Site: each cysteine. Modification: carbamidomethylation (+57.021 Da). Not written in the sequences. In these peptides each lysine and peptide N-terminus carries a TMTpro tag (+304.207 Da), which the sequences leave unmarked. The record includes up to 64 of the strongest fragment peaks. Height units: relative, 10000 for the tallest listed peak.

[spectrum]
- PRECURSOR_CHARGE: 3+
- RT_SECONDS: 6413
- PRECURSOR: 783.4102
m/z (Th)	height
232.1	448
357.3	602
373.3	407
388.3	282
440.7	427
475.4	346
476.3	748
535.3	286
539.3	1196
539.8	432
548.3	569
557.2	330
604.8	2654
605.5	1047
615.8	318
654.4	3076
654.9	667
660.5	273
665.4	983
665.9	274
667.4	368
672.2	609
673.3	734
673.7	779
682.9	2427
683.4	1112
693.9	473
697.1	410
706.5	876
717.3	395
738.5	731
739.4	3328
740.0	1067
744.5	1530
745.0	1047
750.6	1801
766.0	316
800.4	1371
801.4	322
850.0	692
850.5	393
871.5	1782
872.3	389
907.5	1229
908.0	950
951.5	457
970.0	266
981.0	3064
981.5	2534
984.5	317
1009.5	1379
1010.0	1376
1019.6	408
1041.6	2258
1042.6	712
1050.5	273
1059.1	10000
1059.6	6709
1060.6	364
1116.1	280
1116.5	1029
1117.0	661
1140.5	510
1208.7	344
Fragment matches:
- 232.1: y2
- 388.3: y4
- 475.4: b2
- 535.3: y5
- 604.8: b10^2+
- 654.4: b11^2+
- 660.5: b4
- 672.2: y6
- 682.9: b12^2+
- 717.3: b5
- 739.4: b13^2+
- 800.4: y7
- 801.4: y7 M+1
- 871.5: y8
- 872.3: y8 M+1
- 907.5: b16^2+
- 951.5: b7
- 981.0: b17^2+
- 984.5: y9
- 1009.5: b18^2+
- 1041.6: y10
- 1042.6: y10 M+1
- 1059.1: b19^2+
- 1116.5: b20^2+
- 1140.5: y11
- 1208.7: b10
Candidate peptides:
#1 AVGQGYASGLVGIAQDFGVNV + a sodium ion in place of a proton (+21.982 Da) (site open) [0.40]
Neutral mass: 2347.209 Da

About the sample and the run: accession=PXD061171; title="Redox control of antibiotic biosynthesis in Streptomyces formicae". The sample was sourced from Streptomyces formicae. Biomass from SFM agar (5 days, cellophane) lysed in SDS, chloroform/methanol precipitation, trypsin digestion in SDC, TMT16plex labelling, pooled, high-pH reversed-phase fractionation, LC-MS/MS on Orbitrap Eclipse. Proteolysis: trypsin. Recorded with CID fragmentation (instrument: Orbitrap Eclipse). Fragment tolerance: 0.5 m/z.